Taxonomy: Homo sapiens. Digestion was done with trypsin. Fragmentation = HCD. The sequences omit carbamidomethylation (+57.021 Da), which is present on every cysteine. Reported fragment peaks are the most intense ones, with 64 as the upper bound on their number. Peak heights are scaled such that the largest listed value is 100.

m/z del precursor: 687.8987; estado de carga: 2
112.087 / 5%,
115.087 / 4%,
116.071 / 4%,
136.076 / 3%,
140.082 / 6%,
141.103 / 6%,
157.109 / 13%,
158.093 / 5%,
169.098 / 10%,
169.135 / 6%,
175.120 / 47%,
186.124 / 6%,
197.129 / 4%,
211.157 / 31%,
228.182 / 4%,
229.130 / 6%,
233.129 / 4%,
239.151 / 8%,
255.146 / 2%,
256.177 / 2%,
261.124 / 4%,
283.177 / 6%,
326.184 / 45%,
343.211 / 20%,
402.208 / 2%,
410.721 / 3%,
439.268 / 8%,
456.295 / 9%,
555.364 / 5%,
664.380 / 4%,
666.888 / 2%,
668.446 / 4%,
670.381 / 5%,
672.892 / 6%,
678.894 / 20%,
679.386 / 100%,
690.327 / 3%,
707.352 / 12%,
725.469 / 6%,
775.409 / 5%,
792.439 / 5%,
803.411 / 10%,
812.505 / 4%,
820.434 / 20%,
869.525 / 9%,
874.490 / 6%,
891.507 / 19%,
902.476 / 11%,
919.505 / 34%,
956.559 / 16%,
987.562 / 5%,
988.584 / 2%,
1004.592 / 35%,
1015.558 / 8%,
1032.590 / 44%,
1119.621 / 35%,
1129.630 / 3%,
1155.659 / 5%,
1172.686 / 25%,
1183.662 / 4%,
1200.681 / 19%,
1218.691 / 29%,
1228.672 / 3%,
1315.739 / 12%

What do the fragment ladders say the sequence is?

Converting the precursor at m/z 687.8987 (2+) to neutral mass gives 1373.783 Da.

y series, C-terminal end first, starting from the mass of water plus a proton (19.018):
y1 175.120: +156.102 = R
y3 343.211: +168.091 = a gap consistent with A + P
y4 456.295: +113.084 = L/I
y5 555.364: +99.069 = V
y6 668.446: +113.082 = L/I
y7 725.469: +57.023 = G
y8 812.505: +87.036 = S
y9 869.525: +57.020 = G
y10 956.559: +87.034 = S
y11 1119.621: +163.062 = Y
y12 1218.691: +99.070 = V
From the last y ion to the intact peptide (MH+): 156.10 = R

Series: b; read from: N-terminus; start: a proton (1.007):
b2 256.177: +255.170 = a gap consistent with R + V
b? 707.352: +451.175 = residues not identified by this step
b? 820.434: +113.082 = L/I
b? 919.505: +99.071 = V
b? 1032.590: +113.085 = L/I
b? 1200.681: +168.091 = a gap consistent with A + P
Taking water and the last b ion from MH+ leaves 156.10 = R

Result: RVYSGSGLVL[gap 168.091]R, incomplete where a mass is shown. L is written for L/I.

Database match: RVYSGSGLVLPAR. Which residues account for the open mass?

168.091 Da is PA, whose residues add up to 168.090.
The peptide's calculated mass is 1373.778 Da.

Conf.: 0.99
Assigned peaks: {"112.087": "R-NH3 immonium", "136.076": "Y immonium", "141.103": "int(PA-CO)", "157.109": "y1-H2O+", "158.093": "y1-NH3+", "169.098": "int(PA)", "175.120": "y1+", "228.182": "a2+", "229.130": "y2-NH3+", "239.151": "b2-NH3+", "256.177": "b2+", "326.184": "y3-NH3+", "343.211": "y3+", "410.721": "b8++", "439.268": "y4-NH3+", "456.295": "y4+", "555.364": "y5+", "668.446": "y6+", "678.894": "p-H2O++", "679.386": "p-NH3++", "690.327": "b7-NH3+", "707.352": "b7+", "725.469": "y7+", "792.439": "a8+", "803.411": "b8-NH3+", "812.505": "y8+", "820.434": "b8+", "869.525": "y9+", "891.507": "a9+", "902.476": "b9-NH3+", "919.505": "b9+", "956.559": "y10+", "1004.592": "a10+", "1015.558": "b10-NH3+", "1032.590": "b10+", "1119.621": "y11+", "1172.686": "a12+", "1183.662": "b12-NH3+", "1200.681": "b12+", "1218.691": "y12+"}